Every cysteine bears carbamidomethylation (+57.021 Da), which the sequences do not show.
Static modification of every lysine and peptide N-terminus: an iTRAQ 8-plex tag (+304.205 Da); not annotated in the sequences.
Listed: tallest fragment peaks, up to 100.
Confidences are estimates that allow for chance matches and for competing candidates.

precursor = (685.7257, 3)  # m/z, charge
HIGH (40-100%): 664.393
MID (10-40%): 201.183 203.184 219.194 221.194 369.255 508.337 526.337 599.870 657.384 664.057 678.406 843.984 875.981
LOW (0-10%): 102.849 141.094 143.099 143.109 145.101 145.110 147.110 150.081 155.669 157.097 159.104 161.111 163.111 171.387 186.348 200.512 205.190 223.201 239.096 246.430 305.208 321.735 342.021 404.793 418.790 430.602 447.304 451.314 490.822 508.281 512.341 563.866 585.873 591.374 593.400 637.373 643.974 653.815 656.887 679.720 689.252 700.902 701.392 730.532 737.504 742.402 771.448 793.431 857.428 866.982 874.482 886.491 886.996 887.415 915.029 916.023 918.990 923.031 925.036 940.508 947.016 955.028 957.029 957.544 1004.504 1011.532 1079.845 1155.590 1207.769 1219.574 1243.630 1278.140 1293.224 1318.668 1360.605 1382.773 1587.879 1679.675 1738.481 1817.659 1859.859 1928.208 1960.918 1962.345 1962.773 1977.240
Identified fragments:
- 451.314: y1+
- 508.337: y2+
- 742.402: y4+
- 857.428: y5+
- 1004.504: y6+
- 1219.574: y9+
- 1318.668: y10+
- 737.504: b1+
- 369.255: b1++
- 418.790: b2++
- 447.304: b3++
- 490.822: b4++
- 526.337: b5++
- 599.870: b6++
- 657.384: b7++
- 700.902: b8++
- 591.374: y3-CH4SO+
- 678.406: y4-CH4SO+
- 793.431: y5-CH4SO+
- 940.508: y6-CH4SO+
- 1011.532: y7-CH4SO+
- 1155.590: y9-CH4SO+
- 1382.773: b8-H2O+
- 664.393: p-CH4SO+++
- 679.720: p-H2O+++
- 305.208: intact tag
Interpretation: KVGSAFDSM[Oxidation]GK
Posterior probability: 99%
Elemental formula: C69[13C]21H151N22[15N]3O26S; Calculated monoisotopic mass: 2054.1598 Da; Error: -2.2 ppm; Matched intensity: 42%; Measured neutral mass: 2054.155 Da; Stretches of unproven order: none

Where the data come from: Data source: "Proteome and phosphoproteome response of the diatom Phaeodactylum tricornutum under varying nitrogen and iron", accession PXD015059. The sample derives from Phaeodactylum tricornutum. Recorded for this sample: material: cells; fraction: fraction 1. Instrument: LTQ Orbitrap Velos.